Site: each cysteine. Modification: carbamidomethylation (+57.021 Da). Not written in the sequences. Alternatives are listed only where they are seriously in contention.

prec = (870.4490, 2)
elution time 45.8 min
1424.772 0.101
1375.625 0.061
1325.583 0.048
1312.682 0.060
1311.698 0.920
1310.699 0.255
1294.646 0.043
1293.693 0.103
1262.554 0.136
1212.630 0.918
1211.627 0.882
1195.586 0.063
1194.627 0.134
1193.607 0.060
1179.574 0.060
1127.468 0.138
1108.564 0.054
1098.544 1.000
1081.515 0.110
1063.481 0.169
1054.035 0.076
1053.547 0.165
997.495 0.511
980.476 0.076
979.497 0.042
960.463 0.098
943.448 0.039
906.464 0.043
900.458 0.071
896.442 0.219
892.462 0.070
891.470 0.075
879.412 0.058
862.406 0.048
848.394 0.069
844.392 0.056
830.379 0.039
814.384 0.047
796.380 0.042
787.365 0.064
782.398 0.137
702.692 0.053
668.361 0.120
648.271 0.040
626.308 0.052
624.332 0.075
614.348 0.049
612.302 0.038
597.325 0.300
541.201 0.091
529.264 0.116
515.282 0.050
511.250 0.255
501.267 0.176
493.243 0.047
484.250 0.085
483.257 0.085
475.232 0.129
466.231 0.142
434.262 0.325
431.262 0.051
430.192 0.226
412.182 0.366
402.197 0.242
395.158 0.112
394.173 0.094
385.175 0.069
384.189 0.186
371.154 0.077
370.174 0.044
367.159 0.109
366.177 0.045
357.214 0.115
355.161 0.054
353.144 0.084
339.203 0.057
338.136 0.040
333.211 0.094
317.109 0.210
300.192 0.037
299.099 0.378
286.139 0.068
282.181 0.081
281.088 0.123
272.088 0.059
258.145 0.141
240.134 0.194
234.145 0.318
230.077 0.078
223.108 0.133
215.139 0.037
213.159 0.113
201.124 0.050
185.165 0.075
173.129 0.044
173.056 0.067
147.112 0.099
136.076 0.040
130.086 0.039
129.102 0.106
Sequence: GDGSIVLTTNNAYTVSK, 0.99
Chemical formula: C74H122N20O28
Error: +5.6 ppm
Source protein: NUP133 protein (SMACR_06181, A0A8S8ZYP3)
Location: 105-121
Organism: Sordaria macrospora
Neutral mass: 1738.883 Da
Order not shown by the fragments: G1-D2
Annotation:
m/z 1098.544: y10
m/z 1212.630: y11 isotope
m/z 1211.627: y11
m/z 997.495: y9
m/z 299.099: b4-H2O
m/z 412.182: b5-H2O
m/z 434.262: y4
m/z 234.145: y2
m/z 597.325: y5
m/z 1310.699: y12
m/z 511.250: b6-H2O
m/z 402.197: a5
m/z 430.192: b5
m/z 896.442: y8
m/z 317.109: b4
m/z 240.134: int(GSI-H2O)
m/z 501.267: a6
m/z 258.145: int(GSI)
m/z 782.398: y7
m/z 668.361: y6
m/z 529.264: b6
m/z 357.214: int(GSIV)
m/z 213.159: int(IV)
m/z 1081.515: y10-NH3
m/z 129.102: y1-H2O
m/z 147.112: y1
m/z 333.211: y3
m/z 282.181: int(SIV-H2O)
m/z 230.077: b3
m/z 980.476: y9-NH3
m/z 185.165: int(IV-CO)
m/z 624.332: b7-H2O
m/z 173.056: b2
m/z 1193.607: y11-H2O
m/z 879.412: y8-NH3
m/z 201.124: int(SI)
m/z 173.129: int(SI-CO)
m/z 136.076: imm Y
m/z 130.086: y1-NH3
m/z 215.139: int(LT)
m/z 300.192: int(SIV)

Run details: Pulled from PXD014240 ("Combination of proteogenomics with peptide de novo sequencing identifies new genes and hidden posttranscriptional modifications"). Source organism: Sordaria macrospora. Sample conditions: strain: R19027 (wild type); genotype: wild type; genome: PRJNA391581; material: mycelium; time: 7 days; medium: BMM liquid medium; method: trypsin digestion, pH 8. Proteins were subjected to digestion with trypsin.